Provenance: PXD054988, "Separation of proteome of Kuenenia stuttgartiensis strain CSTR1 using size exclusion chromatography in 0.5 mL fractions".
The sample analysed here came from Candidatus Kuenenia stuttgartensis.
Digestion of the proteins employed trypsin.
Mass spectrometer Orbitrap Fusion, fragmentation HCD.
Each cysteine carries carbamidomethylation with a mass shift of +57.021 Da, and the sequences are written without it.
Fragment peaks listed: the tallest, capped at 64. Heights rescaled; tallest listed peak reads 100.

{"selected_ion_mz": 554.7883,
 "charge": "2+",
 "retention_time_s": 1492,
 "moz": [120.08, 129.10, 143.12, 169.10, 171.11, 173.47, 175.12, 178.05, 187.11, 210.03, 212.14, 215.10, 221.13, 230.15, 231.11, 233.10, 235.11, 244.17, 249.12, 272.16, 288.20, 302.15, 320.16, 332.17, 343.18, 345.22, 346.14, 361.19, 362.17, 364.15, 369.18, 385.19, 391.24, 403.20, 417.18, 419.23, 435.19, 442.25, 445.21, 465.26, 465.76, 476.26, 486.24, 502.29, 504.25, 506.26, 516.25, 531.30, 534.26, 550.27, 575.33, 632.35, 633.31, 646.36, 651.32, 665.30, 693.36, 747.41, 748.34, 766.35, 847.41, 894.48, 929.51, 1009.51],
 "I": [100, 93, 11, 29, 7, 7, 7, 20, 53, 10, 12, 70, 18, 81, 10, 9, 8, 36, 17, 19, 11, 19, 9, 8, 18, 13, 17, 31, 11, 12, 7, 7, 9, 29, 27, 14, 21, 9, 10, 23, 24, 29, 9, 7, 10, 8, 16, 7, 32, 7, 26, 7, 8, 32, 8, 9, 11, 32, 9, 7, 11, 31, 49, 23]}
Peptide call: VDFTAVMTKP [0.99]
Elemental formula: C50H81N11O15S
Error: -1.2 ppm
Intensity explained: 54%
Backbone bonds with an ion: 8 of 9
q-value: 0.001
Species: Kuenenia stuttgartiensis
Annotation: 120.08 imm F; 215.10 b2; 187.11 a2; 244.17 y2; 646.36 y6; 747.41 y7; 534.26 b5; 361.19 int MTK; 894.48 y8; 403.20 int TAVM; 476.26 y4; 575.33 y5; 1009.51 y9; 435.19 int DFTA; 272.16 int TAV; 302.15 int FTA-H2O; 343.18 int MTK-H2O; 346.14 int DFT-H2O; 516.25 b5-H2O; 419.23 int FTAV; 345.22 y3; 364.15 int DFT; 847.41 b8-H2O; 362.17 b3; 445.21 b4-H2O; 320.16 int FTA; 332.17 int VMT; 506.26 a5